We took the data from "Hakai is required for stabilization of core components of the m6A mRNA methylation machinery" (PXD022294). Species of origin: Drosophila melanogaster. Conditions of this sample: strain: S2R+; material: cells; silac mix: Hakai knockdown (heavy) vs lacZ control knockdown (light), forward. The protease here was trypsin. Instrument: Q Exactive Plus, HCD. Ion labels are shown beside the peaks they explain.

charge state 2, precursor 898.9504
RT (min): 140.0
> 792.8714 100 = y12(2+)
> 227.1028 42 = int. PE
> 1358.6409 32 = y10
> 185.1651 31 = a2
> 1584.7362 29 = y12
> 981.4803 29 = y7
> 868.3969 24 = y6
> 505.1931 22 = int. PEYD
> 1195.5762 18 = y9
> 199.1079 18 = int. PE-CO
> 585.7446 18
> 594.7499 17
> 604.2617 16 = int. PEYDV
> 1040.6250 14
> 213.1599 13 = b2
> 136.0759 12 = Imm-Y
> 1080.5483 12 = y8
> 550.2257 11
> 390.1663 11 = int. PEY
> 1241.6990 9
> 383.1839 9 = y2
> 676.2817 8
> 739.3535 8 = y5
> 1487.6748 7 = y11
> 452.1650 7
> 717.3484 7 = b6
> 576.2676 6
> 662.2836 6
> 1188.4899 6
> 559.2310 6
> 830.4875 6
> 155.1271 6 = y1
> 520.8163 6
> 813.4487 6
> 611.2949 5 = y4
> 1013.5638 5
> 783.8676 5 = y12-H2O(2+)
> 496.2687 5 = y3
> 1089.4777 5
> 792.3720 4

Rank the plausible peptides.
VIPEYDVIEQDLC(nem)K(+8)
Match confidence: 0.99

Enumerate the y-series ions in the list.
y1, y2, y3, y4, y5, y6, y7, y8, y9, y10, y11 and y12.

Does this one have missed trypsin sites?
Zero.